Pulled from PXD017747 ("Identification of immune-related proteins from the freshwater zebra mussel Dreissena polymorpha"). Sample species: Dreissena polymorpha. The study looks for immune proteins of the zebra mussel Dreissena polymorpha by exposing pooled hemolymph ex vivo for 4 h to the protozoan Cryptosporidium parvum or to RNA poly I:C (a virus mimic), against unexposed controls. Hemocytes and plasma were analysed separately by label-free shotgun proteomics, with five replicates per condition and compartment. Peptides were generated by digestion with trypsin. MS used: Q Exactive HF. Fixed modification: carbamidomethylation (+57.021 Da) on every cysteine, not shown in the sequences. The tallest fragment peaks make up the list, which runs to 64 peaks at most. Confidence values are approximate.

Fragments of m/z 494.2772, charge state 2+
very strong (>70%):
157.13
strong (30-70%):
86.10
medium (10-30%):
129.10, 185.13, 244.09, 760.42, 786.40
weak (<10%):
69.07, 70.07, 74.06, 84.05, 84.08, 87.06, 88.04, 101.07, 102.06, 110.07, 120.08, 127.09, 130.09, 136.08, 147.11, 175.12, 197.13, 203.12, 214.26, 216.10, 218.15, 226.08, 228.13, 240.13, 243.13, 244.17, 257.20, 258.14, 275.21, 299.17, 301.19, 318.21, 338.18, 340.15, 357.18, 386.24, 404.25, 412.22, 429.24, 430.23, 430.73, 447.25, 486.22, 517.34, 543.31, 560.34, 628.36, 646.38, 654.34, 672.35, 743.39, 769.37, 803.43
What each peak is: immonium E-H2O 84.05, immonium K-NH3 84.08, immonium L/I 86.10, a(1)+ 87.06, immonium E 102.06, y(1)-H2O+ 129.10, y(1)-NH3+ 130.09, y(1)+ 147.11, b(2)+ 228.13, y(2)-H2O+ 257.20, y(2)+ 275.21, internal-INE 357.18, y(3)-H2O+ 386.24, y(3)+ 404.25, b(7)-H2O++ 412.22, internal-NELE 486.22, y(4)+ 517.34, y(5)-H2O+ 628.36, y(5)+ 646.38, y(6)-NH3+ 743.39, y(6)+ 760.42
Peptide call: [+43.0058]-AINELEKK [favoured]; AINELEK[+43.0058]K [outside chance]
The doubt is over which residue is modified.
Precursor neutral mass: 986.540 Da